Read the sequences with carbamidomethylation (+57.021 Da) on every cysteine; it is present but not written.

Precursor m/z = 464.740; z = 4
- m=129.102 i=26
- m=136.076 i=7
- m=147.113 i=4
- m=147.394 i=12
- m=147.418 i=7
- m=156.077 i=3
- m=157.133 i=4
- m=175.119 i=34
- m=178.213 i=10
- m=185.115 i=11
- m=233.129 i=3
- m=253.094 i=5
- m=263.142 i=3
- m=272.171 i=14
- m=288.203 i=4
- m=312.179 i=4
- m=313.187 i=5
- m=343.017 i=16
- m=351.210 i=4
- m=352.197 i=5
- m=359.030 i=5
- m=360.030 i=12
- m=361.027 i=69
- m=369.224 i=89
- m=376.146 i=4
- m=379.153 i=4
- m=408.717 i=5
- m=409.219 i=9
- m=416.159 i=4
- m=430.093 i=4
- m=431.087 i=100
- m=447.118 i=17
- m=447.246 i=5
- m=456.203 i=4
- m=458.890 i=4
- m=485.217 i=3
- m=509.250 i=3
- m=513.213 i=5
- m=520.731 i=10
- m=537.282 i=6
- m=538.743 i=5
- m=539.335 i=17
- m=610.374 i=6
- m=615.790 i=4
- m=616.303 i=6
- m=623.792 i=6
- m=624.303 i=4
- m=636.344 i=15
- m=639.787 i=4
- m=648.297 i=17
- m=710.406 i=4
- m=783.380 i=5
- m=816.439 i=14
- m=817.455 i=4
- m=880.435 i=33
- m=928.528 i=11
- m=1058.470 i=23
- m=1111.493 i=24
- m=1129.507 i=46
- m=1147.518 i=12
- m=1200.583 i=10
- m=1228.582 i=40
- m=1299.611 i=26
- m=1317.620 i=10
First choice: EDASIQHGHTAVAAVPPR
Posterior probability: 90%
Mods: none; Chemical formula: C79H126N26O26; Bond coverage: 7 of 17; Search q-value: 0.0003; Observed mass: 1854.931 Da; Stretches of unproven order: E1-T10, A14-V15
Peak assignments: 369.224 y(3) | 1129.507 b(11)-H2O | 1228.582 b(12)-H2O | 175.119 y(1) | 1299.611 b(13)-H2O | 1058.470 b(10)-H2O | 539.335 y(5) | 272.171 y(2) | 1147.518 b(11) | 185.115 y(3)++ | 1317.620 b(13) | 409.219 internal HTAV | 610.374 y(6) | 623.792 b(12)++ | 352.197 y(3)-NH3 | 313.187 internal AVAA | 538.743 b(10)++

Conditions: Organisms in this study: Spodoptera frugiperda and Trichoplusia ni. Digested with trypsin. Multiply charged fragments may be listed at their singly charged m/z, since the data were charge-deconvoluted.